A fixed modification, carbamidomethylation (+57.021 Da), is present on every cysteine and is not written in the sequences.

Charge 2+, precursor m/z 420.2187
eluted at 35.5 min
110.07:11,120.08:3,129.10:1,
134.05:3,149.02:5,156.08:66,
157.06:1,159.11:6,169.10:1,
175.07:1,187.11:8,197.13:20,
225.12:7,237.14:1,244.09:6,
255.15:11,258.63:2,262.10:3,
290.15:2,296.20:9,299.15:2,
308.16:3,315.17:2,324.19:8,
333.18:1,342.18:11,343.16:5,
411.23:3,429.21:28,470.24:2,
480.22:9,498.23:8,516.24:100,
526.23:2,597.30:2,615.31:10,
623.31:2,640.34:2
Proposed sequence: [Gln->pyro-Glu]-QLVSSSVH, 0.99
Modified residues: cyclisation to pyroglutamate on the N-terminus
Formula: C36H58N10O13
Protein match: Cdc42 effector protein 4 (CDC42EP4, Q9H3Q1)
Protein positions: 6-13
Observed mass: 838.423 Da
Residues whose order the peaks leave open: Q1-L2
Matched peaks:
- Imm-H, 110.07
- y1, 156.08
- SS-H2O internal, 157.06
- VS-CO internal, 159.11
- VS-H2O internal, 169.10
- SS internal, 175.07
- VS internal, 187.11
- a2, 197.13
- b2, 225.12
- y2-H2O, 237.14
- SSS-H2O internal, 244.09
- y2, 255.15
- y5++, 258.63
- SSS internal, 262.10
- a3, 296.20
- y6-H2O++, 299.15
- y6++, 308.16
- b3, 324.19
- y3, 342.18
- b4, 411.23
- y4, 429.21
- y5-H2O, 498.23
- y5, 516.24
- y6-H2O, 597.30
- y6, 615.31

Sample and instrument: In terms of species, the sample is from Homo sapiens. These are HCD spectra.